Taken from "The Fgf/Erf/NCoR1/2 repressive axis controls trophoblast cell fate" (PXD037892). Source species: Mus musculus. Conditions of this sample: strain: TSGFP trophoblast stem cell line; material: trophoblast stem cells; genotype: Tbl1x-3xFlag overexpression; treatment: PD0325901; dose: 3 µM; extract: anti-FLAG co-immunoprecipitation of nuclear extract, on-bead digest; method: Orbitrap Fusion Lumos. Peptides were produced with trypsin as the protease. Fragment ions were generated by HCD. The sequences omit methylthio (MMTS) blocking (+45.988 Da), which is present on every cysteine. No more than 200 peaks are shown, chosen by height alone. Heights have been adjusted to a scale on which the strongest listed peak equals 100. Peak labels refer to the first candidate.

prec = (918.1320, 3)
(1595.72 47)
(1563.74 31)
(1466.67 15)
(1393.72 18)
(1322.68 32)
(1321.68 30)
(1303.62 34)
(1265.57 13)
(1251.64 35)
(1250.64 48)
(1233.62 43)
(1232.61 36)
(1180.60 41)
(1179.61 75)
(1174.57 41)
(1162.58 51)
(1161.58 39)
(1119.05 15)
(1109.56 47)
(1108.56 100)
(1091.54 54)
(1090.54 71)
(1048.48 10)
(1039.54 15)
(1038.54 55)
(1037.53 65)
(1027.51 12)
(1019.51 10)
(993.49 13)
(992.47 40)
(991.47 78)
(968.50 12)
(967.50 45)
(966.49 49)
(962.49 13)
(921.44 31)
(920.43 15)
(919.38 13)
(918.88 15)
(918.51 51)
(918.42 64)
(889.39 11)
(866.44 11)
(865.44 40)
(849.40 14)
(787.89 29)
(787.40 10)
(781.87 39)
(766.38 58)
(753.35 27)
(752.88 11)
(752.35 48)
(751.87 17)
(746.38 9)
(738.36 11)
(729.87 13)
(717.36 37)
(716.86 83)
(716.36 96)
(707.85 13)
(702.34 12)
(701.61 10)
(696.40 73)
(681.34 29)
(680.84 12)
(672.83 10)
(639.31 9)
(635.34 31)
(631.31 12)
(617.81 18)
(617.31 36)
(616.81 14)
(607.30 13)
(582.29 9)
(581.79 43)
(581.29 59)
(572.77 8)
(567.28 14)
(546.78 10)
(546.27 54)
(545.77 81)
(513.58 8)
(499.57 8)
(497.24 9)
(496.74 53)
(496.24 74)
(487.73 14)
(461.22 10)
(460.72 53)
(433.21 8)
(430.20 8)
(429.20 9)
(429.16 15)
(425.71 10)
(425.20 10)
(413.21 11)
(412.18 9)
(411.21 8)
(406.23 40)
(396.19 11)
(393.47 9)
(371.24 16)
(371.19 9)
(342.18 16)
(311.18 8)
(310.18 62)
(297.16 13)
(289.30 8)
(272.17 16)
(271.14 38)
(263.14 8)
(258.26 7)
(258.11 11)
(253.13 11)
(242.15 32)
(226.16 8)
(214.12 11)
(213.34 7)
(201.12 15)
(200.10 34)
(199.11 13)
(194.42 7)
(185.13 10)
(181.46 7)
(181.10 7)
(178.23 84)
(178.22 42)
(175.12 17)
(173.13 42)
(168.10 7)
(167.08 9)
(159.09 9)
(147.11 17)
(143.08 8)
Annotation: 147.11: y1 +K, 406.23: y4 +STA, 635.34: y6 +TQ, 766.38: y7 +M, 865.44: y8 +V, 966.49: y9 +T, 1037.53: y10 +A, 1108.56: y11 +A, 1179.61: y12 +A, 1250.64: y13 +A, 1321.68: y14 +A, 143.08: b2 +AA, 271.14: b3 +Q, 607.30: b6 +HQA, 849.40: b8 +NQ, 425.20: b8^2, 920.43: b9 +A, 460.72: b9^2, 991.47: b10 +A, 496.24: b10^2, 1090.54: b11 +V, 545.77: b11^2, 1161.58: b12 +A, 581.29: b12^2, 1232.61: b13 +A, 616.81: b13^2, 680.84: b14^2 +Q, 716.36: b15^2 +A, 751.87: b16^2 +A, 787.40: b17^2 +A, 201.12: y2-17, 1019.51: y10-18, 1162.58: y12-17, 1233.62: y13-17, 617.31: y13-17^2, 787.89: y17-17^2, 253.13: b3-18, 487.73: b10-17^2, 572.77: b12-17^2, 707.85: b15-17^2, 200.10: internal AQ, 214.12: internal AAA, 242.15: internal AAV, 342.18: internal AAQA, 433.21: internal TVMT, 425.71: b8^2 isotope, 461.22: b9^2 isotope, 496.74: b10^2 isotope, 497.24: b10^2 2nd isotope, 546.27: b11^2 isotope, 546.78: b11^2 2nd isotope, 581.79: b12^2 isotope, 582.29: b12^2 2nd isotope, 617.81: y13-17^2 isotope, 716.86: b15^2 isotope, 717.36: b15^2 2nd isotope, 866.44: y8 isotope, 967.50: y9 isotope, 968.50: y9 2nd isotope, 992.47: b10 isotope, 1038.54: y10 isotope, 1039.54: y10 2nd isotope, 1091.54: b11 isotope, 1109.56: y11 isotope, 1180.60: y12 isotope, 1251.64: y13 isotope, 1322.68: y14 isotope
Candidates, best first: {"AAQHQANQAAVAAQAAAAAATVMTQSTAK": 0.99}
Mods: none | Mass error: +0.7 ppm | Bond coverage: 21 of 28 | Protein match: Muscleblind-like protein 2 (Mbnl2, Q8C181) | Neutral mass: 2751.374 Da | Stretches of unproven order: H4-A6, N7-Q8, T24-Q25, S26-A28